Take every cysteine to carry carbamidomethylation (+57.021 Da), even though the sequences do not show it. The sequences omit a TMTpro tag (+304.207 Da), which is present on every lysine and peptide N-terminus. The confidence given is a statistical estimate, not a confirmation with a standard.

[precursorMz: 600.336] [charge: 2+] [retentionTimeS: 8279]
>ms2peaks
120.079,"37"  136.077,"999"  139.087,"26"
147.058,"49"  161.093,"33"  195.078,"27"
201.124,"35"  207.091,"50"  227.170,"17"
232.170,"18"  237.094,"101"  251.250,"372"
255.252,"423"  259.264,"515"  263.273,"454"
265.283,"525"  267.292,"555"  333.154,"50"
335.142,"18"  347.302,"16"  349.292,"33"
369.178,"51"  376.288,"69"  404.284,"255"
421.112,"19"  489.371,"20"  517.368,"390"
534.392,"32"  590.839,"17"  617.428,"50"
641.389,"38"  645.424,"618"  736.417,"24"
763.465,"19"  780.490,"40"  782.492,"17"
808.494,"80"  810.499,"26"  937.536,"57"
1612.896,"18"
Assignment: VIQYEML
ID confidence: high
Formula: C49[13C]7H91N9[15N]2O15S
Explained intensity: 41%
Cleavages seen: 5 of 6
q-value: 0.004
Measured neutral mass: 1198.657 Da
Termini: one end was not made by the enzyme
Order not shown by the fragments: M6-L7
Matched peaks: 136.077 [Y immonium]; 376.288 [a1+]; 404.284 [b1+]; 489.371 [a2+]; 517.368 [b2+]; 617.428 [a3+]; 645.424 [b3+]; 808.494 [b4+]; 937.536 [b5+]

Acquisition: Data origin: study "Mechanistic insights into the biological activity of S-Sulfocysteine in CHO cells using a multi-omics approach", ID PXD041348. Species of origin: Cricetulus griseus. The sample: run type: fraction series; strain: CHO-K1 GS; material: cells; extract: tryptic peptides, high pH reversed-phase fraction; fraction: fraction 2. Digestion protease: trypsin. Mass spectrometer: timsTOF Pro.